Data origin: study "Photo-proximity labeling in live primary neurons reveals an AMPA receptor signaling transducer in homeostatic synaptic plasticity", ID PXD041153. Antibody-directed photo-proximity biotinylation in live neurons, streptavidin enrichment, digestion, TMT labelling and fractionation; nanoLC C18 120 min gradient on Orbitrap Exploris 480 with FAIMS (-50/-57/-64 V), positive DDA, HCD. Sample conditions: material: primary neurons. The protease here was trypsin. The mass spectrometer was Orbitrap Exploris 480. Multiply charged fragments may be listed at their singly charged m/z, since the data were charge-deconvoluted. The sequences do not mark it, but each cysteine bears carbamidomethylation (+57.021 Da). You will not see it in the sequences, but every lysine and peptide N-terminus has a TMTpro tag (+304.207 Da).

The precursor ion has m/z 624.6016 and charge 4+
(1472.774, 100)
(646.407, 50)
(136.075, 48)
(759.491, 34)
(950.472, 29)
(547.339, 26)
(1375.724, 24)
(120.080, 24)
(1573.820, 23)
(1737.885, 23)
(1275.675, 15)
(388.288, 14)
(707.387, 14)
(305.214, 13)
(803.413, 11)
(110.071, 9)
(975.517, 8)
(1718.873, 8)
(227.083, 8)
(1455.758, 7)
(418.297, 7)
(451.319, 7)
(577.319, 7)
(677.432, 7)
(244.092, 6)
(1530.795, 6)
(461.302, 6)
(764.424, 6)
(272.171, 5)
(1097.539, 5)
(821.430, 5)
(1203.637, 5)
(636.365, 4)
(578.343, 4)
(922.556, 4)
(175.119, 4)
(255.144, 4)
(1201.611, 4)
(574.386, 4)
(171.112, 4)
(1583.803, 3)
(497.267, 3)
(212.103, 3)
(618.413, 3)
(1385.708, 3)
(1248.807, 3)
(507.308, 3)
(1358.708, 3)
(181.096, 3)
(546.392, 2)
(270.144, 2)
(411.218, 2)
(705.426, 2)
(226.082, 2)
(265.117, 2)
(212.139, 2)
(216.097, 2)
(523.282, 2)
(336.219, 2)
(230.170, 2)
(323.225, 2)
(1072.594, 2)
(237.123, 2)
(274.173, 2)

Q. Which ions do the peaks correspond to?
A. 1472.774 -> y13, 646.407 -> b3, 136.075 -> Imm-Y, 759.491 -> b4, 547.339 -> b2, 1375.724 -> y12, 1573.820 -> y14, 305.214 -> whole tag, 803.413 -> y7, 110.071 -> Imm-H, 1718.873 -> y15-H2O, 1455.758 -> y13-NH3, 418.297 -> b1, 577.319 -> y5, 272.171 -> y2, 1203.637 -> y10, 922.556 -> b5, 175.119 -> y1, 255.144 -> y2-NH3, 618.413 -> a3, 270.144 -> PTA internal, 265.117 -> YT internal, 1072.594 -> y9, 237.123 -> YT-CO internal

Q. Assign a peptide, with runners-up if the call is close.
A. IEVLYTPTAMIRPEPAHPR (high, 99%)

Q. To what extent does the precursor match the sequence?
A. From the calculated m/z, 624.5995, an error of +3.3 ppm follows.